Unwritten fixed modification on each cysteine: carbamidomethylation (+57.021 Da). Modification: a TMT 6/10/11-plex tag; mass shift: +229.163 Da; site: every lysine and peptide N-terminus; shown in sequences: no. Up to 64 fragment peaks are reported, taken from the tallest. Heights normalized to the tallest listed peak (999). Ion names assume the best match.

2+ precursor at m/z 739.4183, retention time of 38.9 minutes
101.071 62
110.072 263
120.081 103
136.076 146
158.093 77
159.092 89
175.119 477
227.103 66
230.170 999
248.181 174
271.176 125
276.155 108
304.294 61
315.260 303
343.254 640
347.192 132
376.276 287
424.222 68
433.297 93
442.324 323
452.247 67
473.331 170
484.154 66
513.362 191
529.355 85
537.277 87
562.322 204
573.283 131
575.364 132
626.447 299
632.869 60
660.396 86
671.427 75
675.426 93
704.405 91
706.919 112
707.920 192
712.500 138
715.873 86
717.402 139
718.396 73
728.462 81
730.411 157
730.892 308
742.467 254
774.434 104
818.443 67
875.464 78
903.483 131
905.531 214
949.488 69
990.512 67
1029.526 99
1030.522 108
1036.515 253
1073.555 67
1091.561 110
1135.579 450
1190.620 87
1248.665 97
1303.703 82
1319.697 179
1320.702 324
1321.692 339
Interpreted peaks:
230.170: cleaved tag
343.254: b1
175.119: y1
1135.579: y10
442.324: b2
315.260: a1
1036.515: y9
730.411: prec-H2O²⁺
903.483: b6
271.176: y2-NH3
1091.561: b8
774.434: b5
1190.620: b9
660.396: b4
529.355: b3
1303.703: b10
158.093: y1-NH3
949.488: y8
818.443: y7
990.512: b7
1073.555: b8-H2O
Assignment: IVSMNESTVLR
Posterior probability: 99%
Calculated monoisotopic mass: 1476.8173 Da; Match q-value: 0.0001; Protein: Phosphatidate cytidylyltransferase, mitochondrial (Tamm41, D3ZKT0); Position in protein: 140-150; Organism: Rattus norvegicus; Observed mass: 1476.822 Da; Residues whose order the peaks leave open: none

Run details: Sample species: Rattus norvegicus. The sample: material: adenohypophysis; multiplexed conditions: negative control and GnRH (gonadorelin) treated. Digestion was done with trypsin. The mass spectrometer used was Q Exactive HF, with HCD as the fragmentation method.